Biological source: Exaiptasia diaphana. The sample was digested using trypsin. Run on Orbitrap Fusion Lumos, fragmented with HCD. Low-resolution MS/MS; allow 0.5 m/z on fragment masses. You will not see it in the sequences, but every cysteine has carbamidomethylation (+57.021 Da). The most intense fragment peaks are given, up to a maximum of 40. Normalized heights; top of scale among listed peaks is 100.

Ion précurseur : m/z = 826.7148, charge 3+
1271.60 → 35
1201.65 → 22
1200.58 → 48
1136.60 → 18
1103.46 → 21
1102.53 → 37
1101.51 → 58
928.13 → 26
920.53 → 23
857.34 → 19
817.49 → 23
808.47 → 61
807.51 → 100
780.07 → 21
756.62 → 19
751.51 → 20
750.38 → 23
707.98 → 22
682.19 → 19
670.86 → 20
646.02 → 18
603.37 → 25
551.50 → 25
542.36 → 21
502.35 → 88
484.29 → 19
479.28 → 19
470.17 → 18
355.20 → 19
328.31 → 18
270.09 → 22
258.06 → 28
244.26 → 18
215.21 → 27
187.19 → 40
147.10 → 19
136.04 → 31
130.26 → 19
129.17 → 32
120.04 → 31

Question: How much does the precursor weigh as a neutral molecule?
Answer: Mass (neutral) 2477.123 Da, computed as (m/z − 1.00728) × 3.

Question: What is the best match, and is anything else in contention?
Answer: DVEEFHNTEVAADTLGFTPEEK (prob. 0.99)

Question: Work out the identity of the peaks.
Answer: imm F 120.04; y1-H2O 129.17; y1 147.10; a2 187.19; b2 215.21; y4-H2O 484.29; y4 502.35; b9(2+) 551.50; y5 603.37; y6 750.38; b14(2+) 780.07; y7 807.51; y7+i 808.47; y8 920.53; b9 1101.51; b9+i 1102.53; y10 1136.60; b10 1200.58; b10+i 1201.65; b11 1271.60

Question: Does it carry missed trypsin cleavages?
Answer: The peptide contains none.

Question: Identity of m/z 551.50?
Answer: What appears at m/z 551.50 is b9(2+), namely the first 9 residues (DVEEFHNTE), charge 2+.

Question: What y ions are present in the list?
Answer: y1, y4, y5, y6, y7, y8 and y10.